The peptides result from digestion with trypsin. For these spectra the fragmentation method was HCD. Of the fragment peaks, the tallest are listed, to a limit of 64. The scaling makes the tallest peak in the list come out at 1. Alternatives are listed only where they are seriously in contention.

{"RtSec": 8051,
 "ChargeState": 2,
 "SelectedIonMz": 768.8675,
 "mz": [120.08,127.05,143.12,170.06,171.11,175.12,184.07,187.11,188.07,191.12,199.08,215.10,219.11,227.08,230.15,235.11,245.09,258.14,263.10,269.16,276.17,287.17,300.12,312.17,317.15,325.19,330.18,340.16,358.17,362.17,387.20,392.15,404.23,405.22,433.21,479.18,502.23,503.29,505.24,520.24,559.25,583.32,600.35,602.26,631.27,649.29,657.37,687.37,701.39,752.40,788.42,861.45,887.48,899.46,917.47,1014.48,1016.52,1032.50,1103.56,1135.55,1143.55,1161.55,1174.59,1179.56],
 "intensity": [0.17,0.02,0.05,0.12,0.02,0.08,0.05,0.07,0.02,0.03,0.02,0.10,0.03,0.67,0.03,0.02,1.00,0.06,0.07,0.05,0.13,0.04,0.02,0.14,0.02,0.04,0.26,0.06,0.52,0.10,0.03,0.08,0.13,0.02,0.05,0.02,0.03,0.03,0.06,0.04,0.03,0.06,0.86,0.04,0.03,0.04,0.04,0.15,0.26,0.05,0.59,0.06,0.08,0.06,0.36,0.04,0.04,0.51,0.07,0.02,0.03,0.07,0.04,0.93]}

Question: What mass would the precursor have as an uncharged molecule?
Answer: Mass (neutral) 1535.720 Da, computed as (m/z − 1.00728) × 2.

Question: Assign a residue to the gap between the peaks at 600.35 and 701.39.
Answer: They sit 101.04 apart, and that matches threonine (T) (residue mass 101.05).

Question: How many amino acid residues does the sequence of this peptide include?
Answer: Number of residues: 14.

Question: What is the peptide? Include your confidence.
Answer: (+43.01)-GSGIFDESTPVQTR
Assignment confidence: secure, 99%
Other possibilities: none

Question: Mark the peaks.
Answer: b3 at 245.09, y10 at 1179.56, y5 at 600.35, b3-H2O at 227.08, y7 at 788.42, b4 at 358.17, y9 at 1032.50, y8 at 917.47, a4 at 330.18, y6 at 701.39, imm(F) at 120.08, y2 at 276.17, y3 at 404.23, b2-H2O at 170.06, y1 at 175.12, internal FDE at 392.15, internal FD at 263.10, y10-H2O at 1161.55, b5 at 505.24, b4-H2O at 340.16, y5-NH3 at 583.32, internal SGI at 258.14, y8-H2O at 899.46, internal GIFD at 433.21, internal GI-CO at 143.12, b6-H2O at 602.26, y9-H2O at 1014.48, internal PVQ at 325.19, y3-NH3 at 387.20, y4 at 503.29, b2 at 188.07, internal FD-CO at 235.11, internal GI at 171.11, internal FDES at 479.18